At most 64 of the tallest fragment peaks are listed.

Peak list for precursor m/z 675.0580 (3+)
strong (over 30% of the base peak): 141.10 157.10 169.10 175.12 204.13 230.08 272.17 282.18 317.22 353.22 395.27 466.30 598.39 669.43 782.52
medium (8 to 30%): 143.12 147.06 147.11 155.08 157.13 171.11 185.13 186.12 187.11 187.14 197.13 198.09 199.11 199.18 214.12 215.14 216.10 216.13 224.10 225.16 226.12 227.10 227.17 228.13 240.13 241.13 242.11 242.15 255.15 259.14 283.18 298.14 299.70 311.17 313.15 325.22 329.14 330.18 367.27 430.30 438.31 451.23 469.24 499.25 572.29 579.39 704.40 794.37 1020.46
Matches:
#1 GVSK(+43.01)AVDNVNTIIAPALIGK (possible)
Measured neutral mass: 2022.152 Da
Fragment ions:
147.11 → y1
157.10 → b2
186.12 → y2-H2O
187.11 → y2-NH3
204.13 → y2
216.13 → a3
226.12 → b3-H2O
240.13 → APA internal
282.18 → IAP internal
299.70 → y6++
317.22 → y3
329.14 → VDN internal
330.18 → SK(+43.01)A internal
353.22 → IAPA internal
395.27 → IIAP internal
430.30 → y4
469.24 → b5-NH3
598.39 → y6
669.43 → y7
782.52 → y8

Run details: Protein cleavage by trypsin. Ion dissociation was performed by HCD.